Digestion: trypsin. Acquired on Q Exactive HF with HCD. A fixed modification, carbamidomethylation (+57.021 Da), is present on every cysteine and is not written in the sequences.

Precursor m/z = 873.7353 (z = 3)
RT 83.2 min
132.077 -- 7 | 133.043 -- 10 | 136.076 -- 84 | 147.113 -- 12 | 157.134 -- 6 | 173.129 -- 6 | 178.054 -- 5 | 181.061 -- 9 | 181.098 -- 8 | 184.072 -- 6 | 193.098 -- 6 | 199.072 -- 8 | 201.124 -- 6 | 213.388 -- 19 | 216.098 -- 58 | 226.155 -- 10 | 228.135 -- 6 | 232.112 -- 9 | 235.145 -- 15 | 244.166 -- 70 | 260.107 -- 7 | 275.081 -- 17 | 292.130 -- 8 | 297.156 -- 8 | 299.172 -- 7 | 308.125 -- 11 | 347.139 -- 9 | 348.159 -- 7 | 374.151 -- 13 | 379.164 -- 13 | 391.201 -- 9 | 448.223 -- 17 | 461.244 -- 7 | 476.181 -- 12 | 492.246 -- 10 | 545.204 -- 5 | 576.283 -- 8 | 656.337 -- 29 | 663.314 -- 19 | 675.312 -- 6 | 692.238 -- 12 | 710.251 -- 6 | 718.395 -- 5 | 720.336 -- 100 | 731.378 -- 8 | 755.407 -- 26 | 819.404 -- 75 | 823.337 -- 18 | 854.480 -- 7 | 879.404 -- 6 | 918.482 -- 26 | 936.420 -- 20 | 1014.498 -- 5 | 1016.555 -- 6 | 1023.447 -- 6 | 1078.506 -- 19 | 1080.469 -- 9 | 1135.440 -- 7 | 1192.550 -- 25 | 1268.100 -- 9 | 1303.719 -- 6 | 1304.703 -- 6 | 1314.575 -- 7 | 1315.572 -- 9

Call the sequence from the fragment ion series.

For precursor m/z 873.7353 and charge 3+: neutral mass 2618.184 Da.

y series | from C-terminus | start H2O + H+ (19.018):
y1 147.113: +128.095 = K
y2 244.166: +97.053 = P
y3 391.201: +147.035 = M(+15.99)
y4 448.223: +57.022 = G
y5 576.283: +128.060 = Q
y6 663.314: +87.031 = S
y7 720.336: +57.022 = G
y8 819.404: +99.068 = V
y9 918.482: +99.078 = V
y10 1078.506: +160.024 = C(+57.02)
y11 1192.550: +114.044 = N
MH+ exceeds the last y ion by 1426.64, corresponding to a gap that this step does not resolve

b series, N-terminal end first, starting from the mass of a proton (1.007):
b2 216.098: +215.091 = a gap that may be N + T, or Q + S (this step gives no order)
b3 347.139: +131.041 = M
b4 476.181: +129.042 = E
b6 710.251: +234.070 = a gap that may be M(+15.99) + S (this step gives no order)
b7 823.337: +113.086 = L/I
b8 936.420: +113.083 = L/I
b9 1023.447: +87.027 = S
b10 1080.469: +57.022 = G
b12 1314.575: +234.106 = a gap that may be A + Y, or F + S, or H + P (this step gives no order)

b 1314.575 plus y 1192.550 differs from the neutral mass plus two protons by 113.07 = L/I

The steps fix [215.091]ME[234.070]LLSG[234.106]LNCVVGSQGM[+15.9949]PK, where a mass stands for residues that they leave open. L = Leu or Ile.

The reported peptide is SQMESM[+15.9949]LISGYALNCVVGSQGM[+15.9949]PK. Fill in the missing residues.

215.091 Da is SQ, whose residues add up to 215.091.
234.070 Da is SM[+15.9949], whose residues add up to 234.067.
234.106 Da is YA, whose residues add up to 234.100.
The peptide's calculated mass is 2618.185 Da.

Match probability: 99%
Annotated peaks: y(7) (720.336), immonium Y (136.076), y(8) (819.404), y(2) (244.166), b(2) (216.098), y(7)-CH4SO (656.337), y(9) (918.482), y(8)-CH4SO (755.407), y(11) (1192.550), b(8) (936.420), y(6) (663.314), y(10) (1078.506), b(7) (823.337), int(NC) (275.081), y(4) (448.223), int(SGYA) (379.164), int(NCV) (374.151), y(1) (147.113), b(4) (476.181), b(6)-H2O (692.238), int(SGY) (308.125), y(2)-H2O (226.155), immonium C(cam) (133.043), b(10) (1080.469), int(QM-CO) (232.112), b(3) (347.139), b(12)+i (1315.572), y(3) (391.201), b(2)-NH3 (199.072), int(GYA) (292.130), y(5) (576.283), int(QM) (260.107), b(12) (1314.575), int(SM[+15.9949]L) (348.159), int(ALN) (299.172), int(SM[+15.9949]LI) (461.244), y(9)-CH4SO (854.480), int(IS-CO) (173.129), int(LN) (228.135), int(IS) (201.124), b(9) (1023.447), b(6) (710.251), b(5)-H2O (545.204)